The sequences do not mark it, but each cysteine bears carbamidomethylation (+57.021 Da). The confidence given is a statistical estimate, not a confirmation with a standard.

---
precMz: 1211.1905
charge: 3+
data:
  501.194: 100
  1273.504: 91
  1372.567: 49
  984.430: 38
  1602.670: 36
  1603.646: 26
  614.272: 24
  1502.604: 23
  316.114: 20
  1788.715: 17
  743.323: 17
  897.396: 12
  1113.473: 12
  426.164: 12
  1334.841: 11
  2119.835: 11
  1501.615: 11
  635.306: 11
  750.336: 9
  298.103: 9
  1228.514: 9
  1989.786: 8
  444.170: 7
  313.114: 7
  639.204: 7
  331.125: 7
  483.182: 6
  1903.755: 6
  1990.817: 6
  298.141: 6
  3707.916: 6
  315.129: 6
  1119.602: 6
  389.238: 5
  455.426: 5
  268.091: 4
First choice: (ac)-ADSQGLEEINEATIESNWTEVCESFDDMELK, probability 99%
PTMs: acetylation on the N-terminus | Elemental formula: C152H231N37O62S2 | Theoretical neutral mass: 3630.5502 Da | Bond coverage: 18 of 30 | Protein match: ATP-dependent RNA helicase eIF4A (BJF96_g2161, A0A2J8CBQ1) | Location: 2-32 | Measured neutral mass: 3630.550 Da | Residues whose order the peaks leave open: A1-S3, E8-E11, A12-E15, S16-N17, D27-M28, E29-K31
Marked peaks:
  389.24 y3
  635.31 y5
  750.34 y6
  897.40 y7
  984.43 y8
  1113.47 y9
  1273.50 y10
  1372.57 y11
  1501.62 y12
  1602.67 y13
  1788.72 y14
  1989.79 y16
  316.11 b3
  444.17 b4
  501.19 b5
  614.27 b6
  743.32 b7
  1228.51 b11
  298.10 b3-18
  426.16 b4-18
  483.18 b5-18
  313.11 int DSQ-18
  315.13 int NEA
  331.13 int DSQ

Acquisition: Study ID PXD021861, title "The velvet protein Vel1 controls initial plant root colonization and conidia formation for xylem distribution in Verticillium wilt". The sample was taken from Verticillium dahliae JR2. The protease here was trypsin. MS/MS acquired on Q Exactive HF. Fragments with a clear isotope pattern were recalculated as singly charged ions.